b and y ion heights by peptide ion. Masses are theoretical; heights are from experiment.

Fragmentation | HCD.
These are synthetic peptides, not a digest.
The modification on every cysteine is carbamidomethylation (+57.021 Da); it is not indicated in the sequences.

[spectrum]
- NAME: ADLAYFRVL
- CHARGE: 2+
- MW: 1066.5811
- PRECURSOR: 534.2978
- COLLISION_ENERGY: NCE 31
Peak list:
1. 132.102 30 y1+
2. 187.071 130 b2+
3. 231.170 30 y2+
4. 300.155 430 b3+
5. 349.205 20 y5++
6. 371.193 110 b4+
7. 387.271 80 y3+
8. 441.266 10 y7++
9. 534.340 519 y4+
10. 697.403 999 y5+
11. 768.440 749 y6+
12. 837.425 40 b7+
13. 881.524 150 y7+
14. 936.494 20 b8+
15. 996.551 40 y8+

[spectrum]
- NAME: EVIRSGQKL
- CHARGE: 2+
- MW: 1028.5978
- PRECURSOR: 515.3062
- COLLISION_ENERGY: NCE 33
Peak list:
1. 229.118 300 b2+
2. 342.202 30 b3+
3. 344.709 240 y6++
4. 401.251 280 y7++
5. 450.785 70 y8++
6. 688.410 999 y6+
7. 801.494 639 y7+
8. 900.562 10 y8+

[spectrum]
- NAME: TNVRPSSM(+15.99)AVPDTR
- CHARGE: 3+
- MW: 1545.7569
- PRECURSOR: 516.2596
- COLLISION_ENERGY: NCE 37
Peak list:
1. 175.119 70 y1+
2. 216.098 110 b2+
3. 244.627 90 y4++
4. 276.167 999 y2+
5. 315.166 10 b3+
6. 371.696 20 b7++
7. 391.194 50 y3+
8. 445.213 70 b8++
9. 471.267 30 b4+
10. 480.732 20 b9++
11. 488.246 529 y4+
12. 587.315 50 y5+
13. 616.806 10 y11++
14. 655.352 20 b6+
15. 658.352 80 y6+
16. 666.340 30 y12++
17. 723.362 10 y13++
18. 742.384 80 b7+
19. 889.420 70 b8+
20. 960.457 120 b9+

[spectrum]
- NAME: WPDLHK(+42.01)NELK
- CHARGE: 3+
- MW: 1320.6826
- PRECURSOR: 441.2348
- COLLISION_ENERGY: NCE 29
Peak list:
1. 147.113 220 y1+
2. 260.197 230 y2+
3. 389.239 20 y3+
4. 405.727 200 y6++
5. 462.269 350 y7++
6. 503.282 100 y4+
7. 519.783 120 y8++
8. 568.309 999 y9++
9. 588.296 20 b9++
10. 649.309 10 b5+
11. 673.388 240 y5+
12. 810.447 150 y6+
13. 923.531 70 y7+
14. 1038.558 50 y8+

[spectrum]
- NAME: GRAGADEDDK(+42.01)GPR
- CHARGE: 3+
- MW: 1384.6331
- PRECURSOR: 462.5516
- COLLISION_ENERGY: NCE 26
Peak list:
1. 136.589 20 y2++
2. 165.100 10 y3++
3. 175.119 60 y1+
4. 214.130 40 b2+
5. 250.153 90 y4++
6. 264.630 40 b6++
7. 272.172 260 y2+
8. 285.167 20 b3+
9. 307.666 90 y5++
10. 329.151 50 b7++
11. 329.193 999 y3+
12. 342.188 50 b4+
13. 365.180 50 y6++
14. 386.665 40 b8++
15. 413.226 250 b5+
16. 444.178 10 b9++
17. 499.299 380 y4+
18. 528.253 569 b6+
19. 557.742 10 b11++
20. 614.326 340 y5+
21. 657.295 220 b7+
22. 729.353 330 y6+
23. 772.322 140 b8+
24. 858.395 40 y7+
25. 887.349 120 b9+

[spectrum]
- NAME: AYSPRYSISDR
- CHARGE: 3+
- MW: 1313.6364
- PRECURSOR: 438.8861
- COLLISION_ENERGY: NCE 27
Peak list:
1. 175.119 60 y1+
2. 235.108 60 b2+
3. 377.178 50 y3+
4. 497.259 200 y8++
5. 540.775 999 y9++
6. 622.307 190 y10++
7. 740.357 20 y6+

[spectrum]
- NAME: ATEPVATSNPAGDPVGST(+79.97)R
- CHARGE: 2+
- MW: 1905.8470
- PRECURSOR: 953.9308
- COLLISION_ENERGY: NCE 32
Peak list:
1. 173.092 120 b2+
2. 175.119 160 y1+
3. 498.256 160 b5+
4. 500.186 130 y4+
5. 696.308 999 y6+
6. 803.367 360 y16++
7. 868.356 160 y8+
8. 1036.446 889 y10+
9. 1150.489 180 y11+
10. 1237.521 320 y12+
11. 1338.569 270 y13+
12. 1409.606 280 y14+

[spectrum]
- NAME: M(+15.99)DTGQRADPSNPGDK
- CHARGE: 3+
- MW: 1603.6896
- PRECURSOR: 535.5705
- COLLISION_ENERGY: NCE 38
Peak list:
1. 147.113 210 y1+
2. 208.611 40 y4++
3. 262.140 220 y2+
4. 263.070 220 b2+
5. 319.161 130 y3+
6. 357.674 80 y7++
7. 364.117 20 b3+
8. 416.214 999 y4+
9. 446.185 20 b8++
10. 528.757 30 y10++
11. 530.257 150 y5+
12. 592.786 50 y11++
13. 617.289 100 y6+
14. 621.297 360 y12++
15. 671.821 240 y13++
16. 714.342 679 y7+
17. 729.334 150 y14++
18. 829.369 40 y8+
19. 891.362 40 b8+
20. 900.406 30 y9+

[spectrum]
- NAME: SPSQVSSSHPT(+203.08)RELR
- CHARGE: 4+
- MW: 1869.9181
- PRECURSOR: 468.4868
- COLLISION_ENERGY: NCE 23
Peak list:
1. 185.092 420 b2+
2. 272.124 20 b3+
3. 288.203 40 y2+
4. 371.200 50 y7+++
5. 400.183 60 b4+
6. 429.221 40 y9+++
7. 449.207 70 b9++
8. 458.232 180 y10+++
9. 487.767 490 y6++
10. 491.255 390 y11+++
11. 499.251 60 b5+
12. 533.941 110 y12+++
13. 556.296 90 y7++
14. 562.952 999 y13+++
15. 566.276 40 b14+++
16. 586.283 20 b6+
17. 595.303 210 y14+++
18. 599.812 100 y8++
19. 643.328 210 y9++
20. 686.844 589 y10++
21. 736.379 539 y11++
22. 760.347 10 b8+

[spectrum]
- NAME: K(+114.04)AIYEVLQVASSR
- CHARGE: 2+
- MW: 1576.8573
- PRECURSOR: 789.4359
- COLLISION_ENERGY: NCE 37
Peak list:
1. 175.119 120 y1+
2. 262.151 50 y2+
3. 314.182 260 b2+
4. 349.183 100 y3+
5. 420.220 210 y4+
6. 427.266 440 b3+
7. 519.289 180 y5+
8. 576.306 30 y10++
9. 590.330 50 b4+
10. 647.347 250 y6+
11. 719.372 40 b5+
12. 760.431 420 y7+
13. 818.441 30 b6+
14. 859.500 410 y8+
15. 931.525 20 b7+
16. 988.542 519 y9+
17. 1151.605 999 y10+
18. 1264.690 649 y11+
19. 1335.727 270 y12+

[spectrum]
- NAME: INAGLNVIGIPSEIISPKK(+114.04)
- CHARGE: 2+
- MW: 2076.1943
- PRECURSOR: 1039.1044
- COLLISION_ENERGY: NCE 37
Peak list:
1. 228.134 210 b2+
2. 261.156 200 y1+
3. 299.171 40 b3+
4. 356.193 240 b4+
5. 389.251 290 y2+
6. 469.277 60 b5+
7. 486.303 999 y3+
8. 573.336 549 y4+
9. 583.320 50 b6+
10. 682.388 80 b7+
11. 686.420 130 y5+
12. 698.414 40 y12++
13. 799.504 60 y6+
14. 852.494 50 b9+
15. 1112.631 400 y9+
16. 1225.715 40 y10+
17. 1282.737 160 y11+
18. 1395.821 80 y12+

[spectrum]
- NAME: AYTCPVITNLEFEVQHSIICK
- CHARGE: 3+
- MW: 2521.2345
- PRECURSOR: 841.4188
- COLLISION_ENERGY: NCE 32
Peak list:
1. 147.113 217 y1+
2. 235.108 847 b2+
3. 307.143 673 y2+
4. 336.155 456 b3+
5. 420.228 282 y3+
6. 496.186 65 b4+
7. 533.312 87 y4+
8. 620.344 239 y5+
9. 630.824 87 y10++
10. 695.345 65 y11++
11. 751.887 87 y12++
12. 757.403 348 y6+
13. 805.391 43 b7+
14. 808.909 109 y13++
15. 859.433 369 y14++
16. 885.461 239 y7+
17. 915.975 413 y15++
18. 965.509 152 y16++
19. 984.530 261 y8+
20. 1014.035 999 y17++
21. 1094.050 87 y18++
22. 1113.572 217 y9+
23. 1144.574 87 y19++
24. 1260.641 282 y10+
25. 1389.683 326 y11+
26. 1502.767 87 y12+
27. 1616.810 109 y13+
28. 1717.858 217 y14+